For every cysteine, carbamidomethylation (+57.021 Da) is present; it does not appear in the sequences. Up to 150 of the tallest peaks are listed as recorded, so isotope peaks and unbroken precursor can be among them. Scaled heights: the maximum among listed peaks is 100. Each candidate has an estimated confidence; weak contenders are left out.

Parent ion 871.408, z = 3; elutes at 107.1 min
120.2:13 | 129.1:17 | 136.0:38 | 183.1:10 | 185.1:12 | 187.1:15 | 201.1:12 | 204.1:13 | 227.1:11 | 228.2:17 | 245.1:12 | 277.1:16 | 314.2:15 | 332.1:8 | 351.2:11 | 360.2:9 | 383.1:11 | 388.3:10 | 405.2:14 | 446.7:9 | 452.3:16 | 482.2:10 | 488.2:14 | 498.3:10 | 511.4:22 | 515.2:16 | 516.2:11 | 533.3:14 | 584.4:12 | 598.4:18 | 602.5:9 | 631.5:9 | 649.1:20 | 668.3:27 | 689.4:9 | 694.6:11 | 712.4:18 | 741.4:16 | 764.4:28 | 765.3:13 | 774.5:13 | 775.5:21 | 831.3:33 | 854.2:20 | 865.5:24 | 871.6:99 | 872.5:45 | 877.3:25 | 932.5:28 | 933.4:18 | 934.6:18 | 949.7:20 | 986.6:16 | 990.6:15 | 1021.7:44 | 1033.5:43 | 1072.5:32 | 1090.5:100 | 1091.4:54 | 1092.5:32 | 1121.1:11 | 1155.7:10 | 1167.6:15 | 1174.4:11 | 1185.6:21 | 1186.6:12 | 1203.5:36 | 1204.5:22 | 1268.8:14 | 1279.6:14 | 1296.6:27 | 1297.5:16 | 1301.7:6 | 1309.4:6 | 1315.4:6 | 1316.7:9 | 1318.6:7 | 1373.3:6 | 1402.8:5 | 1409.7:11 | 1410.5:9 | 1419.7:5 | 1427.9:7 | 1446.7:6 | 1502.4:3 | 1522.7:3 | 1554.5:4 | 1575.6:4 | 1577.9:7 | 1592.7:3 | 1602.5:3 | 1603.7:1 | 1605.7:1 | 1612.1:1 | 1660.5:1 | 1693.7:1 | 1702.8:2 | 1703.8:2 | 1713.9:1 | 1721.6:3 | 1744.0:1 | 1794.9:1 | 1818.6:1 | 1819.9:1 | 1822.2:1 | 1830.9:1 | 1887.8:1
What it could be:
1. EDSSNPYVQFEILGTTYSETFGK (almost certain, 99%)
PTMs: none; Formula: C117H170N26O42; Monoisotopic mass: 2611.1966 Da; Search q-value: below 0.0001; Protein: Glutamate receptor ionotropic, delta-1 (Grid1, Q61627); Protein's organism: Mus musculus
Labelled peaks:
y2+ 204.1
y3+ 351.2
y4+ 452.3
y6+ 668.3
y7+ 831.3
y8+ 932.5
y9+ 1033.5
y10+ 1090.5
y11+ 1203.5
y11++ 602.5
y12+ 1316.7
y14+ 1592.7
y16+ 1819.9
b2+ 245.1
b3+ 332.1
b5+ 533.3
b10+ 1167.6
b11+ 1296.6
b11++ 649.1
b12+ 1409.7
b13+ 1522.7
y1-H2O+ 129.1
y2-NH3+ 187.1
y11-H2O+ 1185.6
y15-H2O+ 1702.8
b3-H2O+ 314.2
b5-H2O+ 515.2
b2-H2O+ or y4++ 227.1
y10-H2O+ or b19-H2O++ 1072.5
p-H2O+++ 865.5
imm. F 120.2
imm. Y 136.0
y8+ isotope 933.4
y10+ isotope 1091.4
y11-H2O+ isotope 1186.6
y11+ isotope 1204.5
b11+ isotope 1297.5
b12+ isotope 1410.5
y15-H2O+ isotope 1703.8

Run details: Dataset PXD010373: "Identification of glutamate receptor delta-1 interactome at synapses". Sample from Mus musculus. Experimental condition: strain: Swiss; material: brain synaptic membrane fraction; time: postnatal day 15; extract: immunoprecipitation, on-bead tryptic digest. enzyme=trypsin. These are HCD spectra acquired on Orbitrap Fusion Lumos. Fragment tolerance: 0.5 m/z.